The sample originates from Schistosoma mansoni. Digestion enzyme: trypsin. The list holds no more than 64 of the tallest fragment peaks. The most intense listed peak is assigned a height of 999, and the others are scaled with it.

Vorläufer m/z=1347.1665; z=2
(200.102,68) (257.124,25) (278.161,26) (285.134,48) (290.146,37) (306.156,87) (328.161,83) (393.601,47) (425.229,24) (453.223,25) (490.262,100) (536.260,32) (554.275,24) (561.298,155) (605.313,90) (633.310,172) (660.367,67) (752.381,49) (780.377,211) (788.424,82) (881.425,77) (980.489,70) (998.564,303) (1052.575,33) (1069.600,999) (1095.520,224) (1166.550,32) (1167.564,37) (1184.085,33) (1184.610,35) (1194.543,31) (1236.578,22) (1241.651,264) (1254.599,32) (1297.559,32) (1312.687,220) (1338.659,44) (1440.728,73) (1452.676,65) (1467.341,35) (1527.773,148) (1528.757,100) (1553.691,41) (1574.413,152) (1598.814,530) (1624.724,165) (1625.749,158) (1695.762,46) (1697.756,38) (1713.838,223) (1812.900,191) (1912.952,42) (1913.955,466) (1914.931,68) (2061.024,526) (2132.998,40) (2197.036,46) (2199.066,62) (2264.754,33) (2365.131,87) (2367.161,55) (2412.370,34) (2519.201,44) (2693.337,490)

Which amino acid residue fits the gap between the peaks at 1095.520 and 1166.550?
gap=71.030; residue=alanine (A); residue mass=71.037

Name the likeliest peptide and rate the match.
AQQPAHFTVDASQAGDAPIQVATVDR
Match confidence: 99%

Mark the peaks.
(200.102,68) [b2] (257.124,25) [int QQ] (278.161,26) [?] (285.134,48) [int HF] (290.146,37) [y2] (306.156,87) [int PAH] (328.161,83) [b3] (393.601,47) [?] (425.229,24) [?] (453.223,25) [int PAHF] (490.262,100) [y4] (536.260,32) [?] (554.275,24) [int PAHFT] (561.298,155) [y5] (605.313,90) [a6] (633.310,172) [b6] (660.367,67) [y6] (752.381,49) [a7] (780.377,211) [b7] (788.424,82) [y7] (881.425,77) [b8] (980.489,70) [b9] (998.564,303) [y9] (1052.575,33) [y10-NH3] (1069.600,999) [y10] (1095.520,224) [b10] (1166.550,32) [b11] (1167.564,37) [b11 iso1] (1184.085,33) [?] (1184.610,35) [y11] (1194.543,31) [?] (1236.578,22) [b12-NH3] (1241.651,264) [y12] (1254.599,32) [?] (1297.559,32) [?] (1312.687,220) [y13] (1338.659,44) [p-NH3²⁺] (1440.728,73) [y14] (1452.676,65) [b14] (1467.341,35) [?] (1527.773,148) [y15] (1528.757,100) [?] (1553.691,41) [?] (1574.413,152) [?] (1598.814,530) [y16] (1624.724,165) [b16] (1625.749,158) [?] (1695.762,46) [b17] (1697.756,38) [?] (1713.838,223) [y17] (1812.900,191) [y18] (1912.952,42) [?] (1913.955,466) [y19] (1914.931,68) [?] (2061.024,526) [y20] (2132.998,40) [?] (2197.036,46) [?] (2199.066,62) [?] (2264.754,33) [?] (2365.131,87) [?] (2367.161,55) [?] (2412.370,34) [?] (2519.201,44) [b25] (2693.337,490) [p]

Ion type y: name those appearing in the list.
y2, y4, y5, y6, y7, y9, y10, y11, y12, y13, y14, y15, y16, y17, y18, y19 and y20.

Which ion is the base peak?
The m/z 1069.600 peak is y10, meaning the last 10 residues (APIQVATVDR), charge 1+.